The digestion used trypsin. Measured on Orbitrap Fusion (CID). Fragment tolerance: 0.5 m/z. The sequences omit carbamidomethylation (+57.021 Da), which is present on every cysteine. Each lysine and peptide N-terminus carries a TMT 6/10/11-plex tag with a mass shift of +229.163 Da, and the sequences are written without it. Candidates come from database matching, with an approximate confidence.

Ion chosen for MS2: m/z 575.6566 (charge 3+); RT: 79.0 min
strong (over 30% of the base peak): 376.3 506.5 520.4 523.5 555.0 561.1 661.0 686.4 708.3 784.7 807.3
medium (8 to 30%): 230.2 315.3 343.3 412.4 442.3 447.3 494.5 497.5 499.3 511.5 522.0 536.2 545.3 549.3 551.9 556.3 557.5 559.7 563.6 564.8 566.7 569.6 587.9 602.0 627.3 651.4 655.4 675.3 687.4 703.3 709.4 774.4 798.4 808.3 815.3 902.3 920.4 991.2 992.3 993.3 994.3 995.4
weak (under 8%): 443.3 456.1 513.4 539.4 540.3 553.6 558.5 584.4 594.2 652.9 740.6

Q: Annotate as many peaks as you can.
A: 376.3 -> y1 +K | 523.5 -> y2 +F | 686.4 -> y3 +Y | 412.4 -> y4^2 +H | 456.1 -> y5^2 +S | 536.2 -> y6^2 +C | 513.4 -> b3 +AVL | 584.4 -> b4 +A | 655.4 -> b5 +A | 815.3 -> b6 +C | 520.4 -> b8^2 +SH | 602.0 -> b9^2 +Y | 675.3 -> b10^2 +F | 511.5 -> b8-18^2 | 687.4 -> y3 isotope

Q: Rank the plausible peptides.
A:
#1 AVLAACSHYFK, 99%

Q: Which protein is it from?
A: Zinc finger and BTB domain-containing protein 7B (ZBTB7B, O15156), residues 50 to 60.

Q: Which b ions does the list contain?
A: b3, b4, b5, b6, b8, b9 and b10.

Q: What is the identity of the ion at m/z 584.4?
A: The peak at m/z 584.4 is the ion b4, which here means the first 4 residues (AVLA), charge 1+.